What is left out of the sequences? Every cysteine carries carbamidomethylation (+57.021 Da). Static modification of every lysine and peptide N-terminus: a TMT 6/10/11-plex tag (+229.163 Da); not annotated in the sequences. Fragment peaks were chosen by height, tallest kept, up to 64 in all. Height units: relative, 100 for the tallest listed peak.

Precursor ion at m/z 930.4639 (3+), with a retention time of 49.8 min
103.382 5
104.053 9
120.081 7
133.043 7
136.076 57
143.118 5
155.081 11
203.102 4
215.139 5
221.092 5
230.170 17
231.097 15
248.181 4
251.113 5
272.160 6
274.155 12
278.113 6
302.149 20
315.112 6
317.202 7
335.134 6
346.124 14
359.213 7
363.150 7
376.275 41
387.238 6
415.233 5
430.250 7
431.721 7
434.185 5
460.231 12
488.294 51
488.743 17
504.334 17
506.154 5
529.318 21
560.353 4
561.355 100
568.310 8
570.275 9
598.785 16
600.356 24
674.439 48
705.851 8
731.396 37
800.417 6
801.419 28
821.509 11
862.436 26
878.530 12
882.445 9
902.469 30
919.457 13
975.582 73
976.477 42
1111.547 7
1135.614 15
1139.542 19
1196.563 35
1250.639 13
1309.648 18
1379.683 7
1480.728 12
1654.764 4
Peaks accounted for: [(104.053, "Imm-M"), (120.081, "Imm-F"), (133.043, "Imm-C(cam)"), (136.076, "Imm-Y"), (155.081, "PG internal"), (203.102, "TE-CO internal"), (215.139, "IT internal"), (221.092, "GY internal"), (230.170, "intact tag"), (231.097, "TE internal"), (272.160, "GIT internal"), (278.113, "GGY internal"), (302.149, "PGF internal"), (315.112, "CPG internal"), (335.134, "GGYG internal"), (346.124, "TED internal"), (359.213, "b1+"), (376.275, "y1+"), (415.233, "PGFL internal"), (430.250, "b2+"), (488.294, "y7++"), (504.334, "y2+"), (506.154, "TEDC internal"), (529.318, "b3+"), (561.355, "y3+"), (568.310, "y8++"), (600.356, "b4+"), (674.439, "y4+"), (731.396, "b5+"), (821.509, "y5+"), (862.436, "b6+"), (878.530, "y6+"), (919.457, "b7+"), (975.582, "y7+"), (976.477, "b8+"), (1111.547, "a9+"), (1135.614, "y8+"), (1139.542, "b9+"), (1196.563, "b10+"), (1250.639, "y9+"), (1309.648, "b11+"), (1379.683, "y10+"), (1480.728, "y11+"), (1654.764, "b14+")]
Match: EAVAMMGGYGITEDCPGFLGQK
Confidence: 99%
Also possible: nothing close
PTMs: only the fixed ones; Monoisotopic mass: 2788.3640 Da; Precursor error: +2.1 ppm; Matched intensity: 81%; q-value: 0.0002; Order not fixed by the main ion series: none

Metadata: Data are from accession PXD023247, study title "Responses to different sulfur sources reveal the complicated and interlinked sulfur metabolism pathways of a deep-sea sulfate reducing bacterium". Sample source (organism): Oceanidesulfovibrio marinus. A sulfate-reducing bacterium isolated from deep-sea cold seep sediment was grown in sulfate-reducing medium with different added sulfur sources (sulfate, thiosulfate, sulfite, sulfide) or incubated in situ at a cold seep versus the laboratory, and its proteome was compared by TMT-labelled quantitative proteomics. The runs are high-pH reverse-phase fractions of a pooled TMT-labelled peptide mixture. The peptides come from proteins digested with trypsin. Peptides were fragmented with HCD and the spectra were recorded on Q Exactive Plus.